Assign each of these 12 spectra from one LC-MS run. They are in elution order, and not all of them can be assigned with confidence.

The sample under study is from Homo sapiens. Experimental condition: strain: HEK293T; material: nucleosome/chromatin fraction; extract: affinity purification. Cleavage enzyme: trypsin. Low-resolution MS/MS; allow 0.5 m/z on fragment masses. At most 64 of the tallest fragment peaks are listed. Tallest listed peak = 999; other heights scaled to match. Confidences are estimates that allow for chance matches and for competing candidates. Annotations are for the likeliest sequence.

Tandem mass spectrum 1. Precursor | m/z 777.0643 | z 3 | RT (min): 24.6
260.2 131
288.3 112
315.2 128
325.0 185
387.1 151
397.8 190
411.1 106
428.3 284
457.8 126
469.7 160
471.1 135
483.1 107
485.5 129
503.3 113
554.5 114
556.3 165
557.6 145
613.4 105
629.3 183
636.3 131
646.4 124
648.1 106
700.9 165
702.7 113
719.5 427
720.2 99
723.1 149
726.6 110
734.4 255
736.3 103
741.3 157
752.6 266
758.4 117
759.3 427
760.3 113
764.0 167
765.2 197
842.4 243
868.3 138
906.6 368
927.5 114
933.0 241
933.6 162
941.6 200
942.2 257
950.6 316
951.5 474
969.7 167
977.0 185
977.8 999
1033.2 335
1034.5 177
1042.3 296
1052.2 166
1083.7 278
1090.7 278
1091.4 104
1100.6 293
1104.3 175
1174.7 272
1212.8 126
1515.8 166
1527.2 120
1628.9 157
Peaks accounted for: 260.2 y2 +LK; 428.3 y4 +PA; 556.3 y5 +K; 927.5 y8 +NQ[+0.9840]K; 719.5 y12 2+; 842.4 y14 2+ +ED; 906.6 y15 2+ +E; 977.8 y17 2+ +AA; 1042.3 y18 2+ +E; 1515.8 b13; 950.6 b16 2+ +Q[+0.9840]KK; 1033.2 y18-H2O 2+; 758.4 b13 2+ or b7-NH3; 942.2 y16 2+ or b16-H2O 2+
Proposed peptides: {"MNEAAEEDRQLNNQ[+0.9840]KKPALK at M+1": "doubtful", "MNEAAEEDRQLNNQKKPALK at M+2": "doubtful", "MNEAAEEDRQLNN[+0.9840]QKKPALK at M+1": "doubtful"}
A deamidated peptide is hard to tell from a heavier isotope of the unmodified one.
Neutral mass: 2328.171 Da (M+1 peak)

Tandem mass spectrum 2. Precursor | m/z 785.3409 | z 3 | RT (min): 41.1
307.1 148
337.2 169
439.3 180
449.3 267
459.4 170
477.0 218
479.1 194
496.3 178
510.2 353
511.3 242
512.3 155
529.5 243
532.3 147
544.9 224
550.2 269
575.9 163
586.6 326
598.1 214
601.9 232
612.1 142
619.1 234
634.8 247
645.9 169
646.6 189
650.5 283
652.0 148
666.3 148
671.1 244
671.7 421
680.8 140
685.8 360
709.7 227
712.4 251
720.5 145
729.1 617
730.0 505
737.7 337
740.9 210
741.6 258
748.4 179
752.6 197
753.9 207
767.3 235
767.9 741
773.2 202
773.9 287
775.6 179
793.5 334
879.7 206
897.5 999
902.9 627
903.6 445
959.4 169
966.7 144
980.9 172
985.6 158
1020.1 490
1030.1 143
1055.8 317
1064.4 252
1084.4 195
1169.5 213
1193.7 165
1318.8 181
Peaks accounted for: 529.5 y5; 793.5 y7 +YT; 685.8 y12 2+; 729.1 y13 2+ +S; 902.9 y16 2+ +PSY; 550.2 b5; 897.5 b8 +PSY; 775.6 y7-H2O; 544.9 y10-H3PO4 2+; 532.3 b5-H2O or b10-H2O 2+; 1055.8 b20-H3PO4 2+ or b19 2+
Proposed peptides: {"YTPTSPSYSPSS[+79.9663]PEYTPTSPK": "tentative", "YTPTSPSYS[+79.9663]PSSPEYTPTSPK": "doubtful", "YTPTSPSYSPS[+79.9663]SPEYTPTSPK": "doubtful"}
The doubt is over which residue is modified.
Neutral mass: 2353.001 Da

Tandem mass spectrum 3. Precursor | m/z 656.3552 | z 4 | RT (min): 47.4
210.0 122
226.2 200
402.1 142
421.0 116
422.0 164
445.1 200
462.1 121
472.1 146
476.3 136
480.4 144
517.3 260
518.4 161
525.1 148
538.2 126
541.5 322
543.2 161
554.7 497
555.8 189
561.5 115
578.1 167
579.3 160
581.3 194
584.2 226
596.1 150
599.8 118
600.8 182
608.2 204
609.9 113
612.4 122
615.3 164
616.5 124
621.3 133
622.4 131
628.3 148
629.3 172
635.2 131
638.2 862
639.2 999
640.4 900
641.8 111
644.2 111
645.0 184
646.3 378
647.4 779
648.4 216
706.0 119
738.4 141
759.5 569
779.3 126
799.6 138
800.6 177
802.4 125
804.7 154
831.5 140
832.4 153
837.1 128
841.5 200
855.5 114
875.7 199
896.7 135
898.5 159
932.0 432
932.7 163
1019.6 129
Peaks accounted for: 517.3 y4; 646.3 y5 +E; 759.5 y6 +I; 1019.6 y8 +M[+15.9949]L; 226.2 b2 +KP; 561.5 b5 +HVV; 832.4 b8 +TVA; 645.0 b12 2+; 875.7 b16 2+; 932.0 b17 2+ +L; 628.3 y5-H2O; 629.3 y5-NH3; 855.5 y7-NH3; 802.4 y13 2+ or b15 2+
Proposed peptides: {"KPHVVTVAGENRDAQM[+15.9949]LIEDVKR at M+1": "fairly confident"}
Modified residues: oxidation on M16
Explained intensity: 22%
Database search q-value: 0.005
Neutral mass: 2621.392 Da (M+1 peak)

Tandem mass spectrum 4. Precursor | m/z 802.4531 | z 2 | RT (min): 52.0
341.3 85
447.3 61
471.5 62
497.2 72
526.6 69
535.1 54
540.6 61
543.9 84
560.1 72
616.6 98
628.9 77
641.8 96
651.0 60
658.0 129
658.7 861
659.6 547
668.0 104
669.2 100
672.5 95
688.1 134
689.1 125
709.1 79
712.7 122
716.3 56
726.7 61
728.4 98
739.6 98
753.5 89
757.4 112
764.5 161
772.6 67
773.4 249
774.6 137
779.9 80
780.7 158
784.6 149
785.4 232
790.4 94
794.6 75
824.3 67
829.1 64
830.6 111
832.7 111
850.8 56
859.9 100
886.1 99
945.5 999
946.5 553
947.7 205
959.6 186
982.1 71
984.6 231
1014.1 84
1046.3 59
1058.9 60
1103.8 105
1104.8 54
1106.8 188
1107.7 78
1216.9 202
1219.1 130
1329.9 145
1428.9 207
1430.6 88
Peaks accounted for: 658.7 y6; 959.6 y9 +EGD; 1106.8 y10 +F; 341.3 b4; 945.5 b9; 1103.8 b11 +TG; 1216.9 b12 +L; 1329.9 b13 +I; 1428.9 b14 +V; 540.6 y5-NH3; 471.5 y9-H2O 2+; 616.6 a6; 773.4 y7 or b7; 830.6 y8 or b8; 946.5 b9 iso1; 1104.8 b11 iso1; 1107.7 y10 iso1
Proposed peptides: {"VIAGRFEGDTGLIVR at M+1": "confident"}
Modified residues: none
Explained intensity: 45%
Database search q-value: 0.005
Neutral mass: 1602.892 Da (M+1 peak)

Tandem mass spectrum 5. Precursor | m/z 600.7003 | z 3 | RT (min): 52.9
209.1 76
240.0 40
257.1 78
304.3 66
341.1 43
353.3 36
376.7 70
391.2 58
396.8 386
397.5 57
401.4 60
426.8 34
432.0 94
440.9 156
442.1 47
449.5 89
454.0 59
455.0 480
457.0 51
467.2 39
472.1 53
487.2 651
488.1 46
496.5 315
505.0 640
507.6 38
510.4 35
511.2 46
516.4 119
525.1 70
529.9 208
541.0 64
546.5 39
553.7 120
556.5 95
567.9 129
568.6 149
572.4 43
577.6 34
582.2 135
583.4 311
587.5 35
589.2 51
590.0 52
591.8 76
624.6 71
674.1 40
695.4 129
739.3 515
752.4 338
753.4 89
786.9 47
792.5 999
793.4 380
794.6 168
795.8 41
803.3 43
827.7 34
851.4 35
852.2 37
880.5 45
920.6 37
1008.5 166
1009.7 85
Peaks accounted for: 695.4 y6; 792.5 y7 +P; 396.8 y7 2+; 920.6 y8 +Q; 567.9 y14 3+; 511.2 b4; 752.4 b6 +LQ; 376.7 b6 2+; 880.5 b7 +Q; 440.9 b7 2+; 1008.5 b8 +Q; 505.0 b8 2+; 553.7 b9 2+ +P; 432.0 b7-H2O 2+ or b7-NH3 2+; 753.4 b6 iso1; 793.4 y7 iso1; 1009.7 b8 iso1
Proposed peptides: {"VR[+28.0313]INLQQQPPPLQIK": "fairly confident"}
Modified residues: dimethylation on R2
Explained intensity: 44%
Neutral mass: 1799.079 Da

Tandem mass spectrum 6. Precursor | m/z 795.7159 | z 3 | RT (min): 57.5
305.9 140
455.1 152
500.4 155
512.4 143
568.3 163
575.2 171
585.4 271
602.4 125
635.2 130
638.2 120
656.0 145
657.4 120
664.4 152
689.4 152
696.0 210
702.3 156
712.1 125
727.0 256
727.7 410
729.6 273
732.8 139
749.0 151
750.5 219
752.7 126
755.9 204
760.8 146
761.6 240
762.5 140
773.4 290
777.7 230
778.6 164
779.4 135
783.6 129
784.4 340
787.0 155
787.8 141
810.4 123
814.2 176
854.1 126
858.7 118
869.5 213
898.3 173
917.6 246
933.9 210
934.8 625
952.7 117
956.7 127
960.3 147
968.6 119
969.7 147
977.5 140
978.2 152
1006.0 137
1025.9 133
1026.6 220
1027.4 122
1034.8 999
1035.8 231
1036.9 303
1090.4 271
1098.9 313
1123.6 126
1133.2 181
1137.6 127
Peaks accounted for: 810.4 y6; 1137.6 y9 +DLV; 755.9 y12 2+ +NMQ; 869.5 y14 2+ +LN; 933.9 y15 2+ +E; 977.5 y16 2+ +S; 1034.8 y17 2+ +N[+0.9840]; 1098.9 y18 2+ +Q; 664.4 y5-NH3
Proposed peptides: {"TSQN[+0.9840]SELNNMQDLVEDYKKK": "tentative", "TSQNSELNNMQDLVEDYKKK at M+1": "doubtful", "TSQ[+0.9840]NSELNNMQDLVEDYKKK": "doubtful"}
Neutral mass: 2384.126 Da

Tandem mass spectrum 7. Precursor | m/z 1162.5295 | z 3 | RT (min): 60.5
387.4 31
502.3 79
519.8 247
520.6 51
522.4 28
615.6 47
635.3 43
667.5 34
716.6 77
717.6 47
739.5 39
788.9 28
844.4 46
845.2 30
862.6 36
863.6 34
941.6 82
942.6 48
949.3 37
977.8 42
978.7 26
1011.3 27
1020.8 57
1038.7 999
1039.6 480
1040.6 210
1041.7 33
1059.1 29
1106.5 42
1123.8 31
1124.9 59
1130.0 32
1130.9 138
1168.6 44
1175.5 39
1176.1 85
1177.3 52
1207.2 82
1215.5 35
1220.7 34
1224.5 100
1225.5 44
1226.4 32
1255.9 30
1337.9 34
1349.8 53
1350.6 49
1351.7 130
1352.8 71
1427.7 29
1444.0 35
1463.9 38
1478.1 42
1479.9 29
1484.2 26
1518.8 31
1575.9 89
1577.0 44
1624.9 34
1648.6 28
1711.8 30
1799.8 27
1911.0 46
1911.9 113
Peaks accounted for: 387.4 y3 +LVR; 502.3 y4 +D; 615.6 y5 +L; 716.6 y6 +T; 941.6 y8 +PQ; 1038.7 y9 +P; 519.8 y9 2+; 1351.7 y12 +PSE; 1518.8 y13 +S[+79.9663]; 1575.9 y14 +G; 522.4 b4; 635.3 b5 +I; 862.6 b7 +KV; 977.8 b8 +D; 1106.5 b9 +E; 1220.7 b10 +N; 1349.8 b11 +E; 1463.9 b12 +N; 1911.0 b16; 1478.1 y14-H3PO4; 739.5 y14-H3PO4 2+; 1059.1 b18-H2O 2+; 1444.0 b26-H3PO4 2+; 1224.5 b22-H3PO4 2+ or b21 2+; 717.6 y6 iso1; 942.6 y8 iso1; 978.7 b8 iso1; 1039.6 y9 iso1; 1350.6 b11 iso1; 1352.8 y12 iso1; 1577.0 y14 iso1
Proposed peptides: {"TYEQIKVDENENC[+57.0215]SSLGS[+79.9663]PSEPPQTLDLVR": "fairly confident"}
Modified residues: carbamidomethylation on C13 and phosphorylation on S18
Explained intensity: 66%
Neutral mass: 3484.567 Da

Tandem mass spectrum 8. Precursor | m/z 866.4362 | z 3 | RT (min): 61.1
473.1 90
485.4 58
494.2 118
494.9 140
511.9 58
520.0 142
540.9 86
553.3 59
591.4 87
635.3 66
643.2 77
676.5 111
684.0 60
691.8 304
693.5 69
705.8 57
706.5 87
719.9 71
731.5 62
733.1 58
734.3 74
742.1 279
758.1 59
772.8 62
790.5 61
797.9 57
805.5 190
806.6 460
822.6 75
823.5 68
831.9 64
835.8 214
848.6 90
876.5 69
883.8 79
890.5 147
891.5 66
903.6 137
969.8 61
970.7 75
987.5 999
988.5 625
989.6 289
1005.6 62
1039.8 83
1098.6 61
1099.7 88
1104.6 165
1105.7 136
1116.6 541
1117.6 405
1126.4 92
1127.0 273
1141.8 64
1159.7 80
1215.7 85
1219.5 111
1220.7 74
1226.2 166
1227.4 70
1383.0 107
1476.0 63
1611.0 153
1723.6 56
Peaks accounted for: 890.5 y8; 987.5 y9 +P; 1116.6 y10 +E; 1215.7 y11 +V; 805.5 b7; 876.5 b8 +A; 1005.6 b9 +Q[+0.9840]; 1104.6 b10 +V; 1219.5 b11 +D; 691.8 b12 2+ +Y; 1611.0 b14 +VE; 1126.4 b20 2+; 1226.2 b22 2+ +SL; 970.7 y9-NH3; 1098.6 y10-H2O; 1099.7 y10-NH3; 494.2 y9 2+ or b9-H2O 2+; 891.5 y8 iso1; 988.5 y9 iso1; 1105.7 b10 iso1; 1117.6 y10 iso1; 1220.7 b11 iso1
Proposed peptides: {"GIYKDDIAQ[+0.9840]VDYVEPSQNTISLK": "leaning"}
Neutral mass: 2596.287 Da

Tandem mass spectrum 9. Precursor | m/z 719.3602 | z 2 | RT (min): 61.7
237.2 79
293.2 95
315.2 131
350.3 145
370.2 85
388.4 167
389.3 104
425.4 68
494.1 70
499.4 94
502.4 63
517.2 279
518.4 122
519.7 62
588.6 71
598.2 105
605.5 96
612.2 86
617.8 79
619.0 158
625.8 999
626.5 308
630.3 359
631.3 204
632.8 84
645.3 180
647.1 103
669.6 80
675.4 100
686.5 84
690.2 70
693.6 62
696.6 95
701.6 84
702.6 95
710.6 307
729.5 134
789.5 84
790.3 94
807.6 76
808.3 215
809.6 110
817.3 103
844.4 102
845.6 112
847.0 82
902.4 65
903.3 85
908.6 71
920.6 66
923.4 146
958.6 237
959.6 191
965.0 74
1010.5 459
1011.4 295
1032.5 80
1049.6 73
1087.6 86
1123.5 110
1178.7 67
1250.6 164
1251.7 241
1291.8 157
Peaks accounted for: 388.4 y3 +QLK; 517.2 y4 +E; 630.3 y5 +L; 729.5 y6 +V; 844.4 y7 +D; 958.6 y8 +N; 1087.6 y9 +E; 1250.6 y10 +Y; 625.8 y10 2+; 675.4 y11 2+ +V; 350.3 b3 +SVY; 807.6 b7; 920.6 b8 +L; 1049.6 b9 +E; 370.2 y3-H2O; 690.2 b6-H2O; 790.3 b7-NH3; 902.4 b8-H2O; 903.3 b8-NH3; 1032.5 b9-NH3
Proposed peptides: {"SVYENDVLEQLK at M+1": "fairly confident"}
Modified residues: none
Explained intensity: 38%
Neutral mass: 1436.706 Da (M+1 peak)

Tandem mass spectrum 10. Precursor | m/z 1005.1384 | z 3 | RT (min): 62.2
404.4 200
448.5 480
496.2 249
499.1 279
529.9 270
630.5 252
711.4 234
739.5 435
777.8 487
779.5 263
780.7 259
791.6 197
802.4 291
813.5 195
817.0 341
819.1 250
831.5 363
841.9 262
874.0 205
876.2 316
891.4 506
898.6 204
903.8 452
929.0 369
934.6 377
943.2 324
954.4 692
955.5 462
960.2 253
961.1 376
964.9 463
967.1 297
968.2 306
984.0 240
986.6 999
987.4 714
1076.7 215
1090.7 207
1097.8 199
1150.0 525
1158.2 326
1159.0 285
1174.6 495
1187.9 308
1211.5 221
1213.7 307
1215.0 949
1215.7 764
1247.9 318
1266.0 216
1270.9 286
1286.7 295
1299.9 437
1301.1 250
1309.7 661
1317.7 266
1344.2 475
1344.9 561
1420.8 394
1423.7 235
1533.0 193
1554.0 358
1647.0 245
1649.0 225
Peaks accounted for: 630.5 y5; 943.2 y8 +PTD; 529.9 y9 2+ +N[+0.9840]; 819.1 y14 2+; 876.2 y15 2+ +L; 1158.2 y20 2+; 1215.0 y21 2+ +L; 1266.0 y22 2+ +T; 1344.9 y24 2+ +AS; 934.6 y25 3+ +I
Proposed peptides: {"LVIASTLYEDGTLDDGEYN[+0.9840]PTDDRPSR": "tentative", "LVIASTLYEDGTLDDGEYNPTDDRPSR at M+1": "doubtful"}
A deamidated peptide is hard to tell from a heavier isotope of the unmodified one.
Neutral mass: 3012.393 Da

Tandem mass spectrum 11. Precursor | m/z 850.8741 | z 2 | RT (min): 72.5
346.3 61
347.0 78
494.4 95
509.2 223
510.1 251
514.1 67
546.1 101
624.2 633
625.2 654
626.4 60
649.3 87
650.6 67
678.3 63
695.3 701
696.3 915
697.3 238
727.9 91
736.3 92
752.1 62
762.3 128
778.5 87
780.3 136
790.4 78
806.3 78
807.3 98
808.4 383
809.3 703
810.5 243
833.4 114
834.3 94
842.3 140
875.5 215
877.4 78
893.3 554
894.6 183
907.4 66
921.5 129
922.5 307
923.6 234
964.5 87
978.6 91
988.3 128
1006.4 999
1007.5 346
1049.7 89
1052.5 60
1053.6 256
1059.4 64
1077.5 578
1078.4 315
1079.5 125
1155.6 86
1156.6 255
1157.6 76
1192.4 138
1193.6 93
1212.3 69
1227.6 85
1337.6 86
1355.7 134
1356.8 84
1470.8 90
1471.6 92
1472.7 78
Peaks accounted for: 346.3 y3 +NGR; 509.2 y4 +Y; 624.2 y5 +D; 695.3 y6 +A; 808.4 y7 +L; 921.5 y8 +L; 1052.5 y9 +M; 1155.6 y10 +C; 736.3 y13 2+ +EDA; 546.1 b5; 649.3 b6 +C; 780.3 b7 +M; 893.3 b8 +L; 1006.4 b9 +L; 1077.5 b10 +A; 1192.4 b11 +D; 1355.7 b12 +Y; 678.3 y6-NH3; 790.4 y7-H2O; 1059.4 b10-H2O; 1007.5 b9 iso1; 1078.4 b10 iso1; 1193.6 b11 iso1; 1356.8 b12 iso1
Proposed peptides: {"MVEDACMLLADYNGR": "confident"}
Modified residues: none
Explained intensity: 47%
Neutral mass: 1699.734 Da

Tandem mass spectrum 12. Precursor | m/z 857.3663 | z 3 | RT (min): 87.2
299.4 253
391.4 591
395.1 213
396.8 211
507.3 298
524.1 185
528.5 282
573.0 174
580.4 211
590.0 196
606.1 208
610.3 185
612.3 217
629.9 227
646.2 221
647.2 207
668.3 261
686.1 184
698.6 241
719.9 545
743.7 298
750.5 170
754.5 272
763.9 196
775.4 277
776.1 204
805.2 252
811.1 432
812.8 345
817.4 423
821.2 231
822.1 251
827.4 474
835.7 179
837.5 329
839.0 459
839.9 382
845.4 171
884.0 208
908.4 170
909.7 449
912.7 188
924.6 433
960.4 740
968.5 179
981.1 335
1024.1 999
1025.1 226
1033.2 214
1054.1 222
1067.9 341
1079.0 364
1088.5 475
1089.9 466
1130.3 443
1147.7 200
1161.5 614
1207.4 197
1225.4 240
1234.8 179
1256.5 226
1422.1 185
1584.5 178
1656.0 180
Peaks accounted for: 391.4 y3 +PM[+15.9949]K; 629.9 y12 2+; 908.4 y17 2+; 1161.5 y21 2+; 395.1 b3 +C[+57.0215]SF; 754.5 b6 +EET; 968.5 b8 +VD; 827.4 b15 2+; 924.6 b17 2+ +HG; 1089.9 b20 2+ +ESD
Proposed peptides: {"C[+57.0215]SFEETVDVLMEAAAHGESDPM[+15.9949]K at M+1": "leaning"}
Neutral mass: 2569.077 Da (M+1 peak)